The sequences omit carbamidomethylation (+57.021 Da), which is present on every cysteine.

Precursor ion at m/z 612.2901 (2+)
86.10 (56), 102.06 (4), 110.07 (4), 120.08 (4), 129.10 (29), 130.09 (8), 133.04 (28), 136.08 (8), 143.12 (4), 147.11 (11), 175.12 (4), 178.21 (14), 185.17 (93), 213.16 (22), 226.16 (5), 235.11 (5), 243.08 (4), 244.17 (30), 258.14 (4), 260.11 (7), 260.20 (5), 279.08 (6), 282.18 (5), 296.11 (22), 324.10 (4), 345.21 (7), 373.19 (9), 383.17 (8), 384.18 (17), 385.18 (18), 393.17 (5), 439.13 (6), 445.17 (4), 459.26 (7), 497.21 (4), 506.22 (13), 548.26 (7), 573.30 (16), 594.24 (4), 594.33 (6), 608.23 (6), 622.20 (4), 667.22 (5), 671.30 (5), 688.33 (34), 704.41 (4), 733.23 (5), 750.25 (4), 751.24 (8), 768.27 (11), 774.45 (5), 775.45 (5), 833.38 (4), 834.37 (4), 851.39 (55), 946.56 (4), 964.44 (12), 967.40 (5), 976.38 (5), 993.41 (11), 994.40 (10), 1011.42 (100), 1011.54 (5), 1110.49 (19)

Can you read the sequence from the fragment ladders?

The precursor has m/z 612.2901 and charge 2+, which gives a neutral mass of 1222.566 Da.

y series, C-terminal residue first, counted from water plus a proton (19.018):
y1 147.11: +128.09 = K
y2 244.17: +97.06 = P
y3 345.21: +101.04 = T
y4 459.26: +114.05 = N
y5 573.30: +114.04 = N
y6 688.33: +115.03 = D
y7 851.39: +163.06 = Y
y8 1011.42: +160.03 = C(+57.02)
y9 1110.49: +99.07 = V
End of the y ladder to MH+: 113.08 = L/I

We read the b series from the N-terminus, starting from a proton (1.007):
b2 213.16: +212.15 = a gap, perhaps L/I + V
b3 373.19: +160.03 = C(+57.02)

Sequence matched: IVCYDNNTPK (theoretical mass 1222.565 Da). These steps cannot tell L from I.

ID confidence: 0.99
Matched peaks: 147.11 [y1]; 244.17 [y2]; 345.21 [y3]; 459.26 [y4]; 573.30 [y5]; 688.33 [y6]; 851.39 [y7]; 1011.42 [y8]; 506.22 [y8^2]; 1110.49 [y9]; 213.16 [b2]; 373.19 [b3]; 129.10 [y1-H2O]; 130.09 [y1-NH3]; 226.16 [y2-H2O]; 671.30 [y6-NH3]; 833.38 [y7-H2O]; 834.37 [y7-NH3]; 993.41 [y8-H2O]; 994.40 [y8-NH3]; 497.21 [y8-H2O^2]; 185.17 [a2]; 260.11 [int(VC)]; 296.11 [int(CY-CO)]; 324.10 [int(CY)]; 439.13 [int(CYD)]; 445.17 [int(DNNT)]; 86.10 [imm L/I]; 133.04 [imm C(cam)]; 136.08 [imm Y]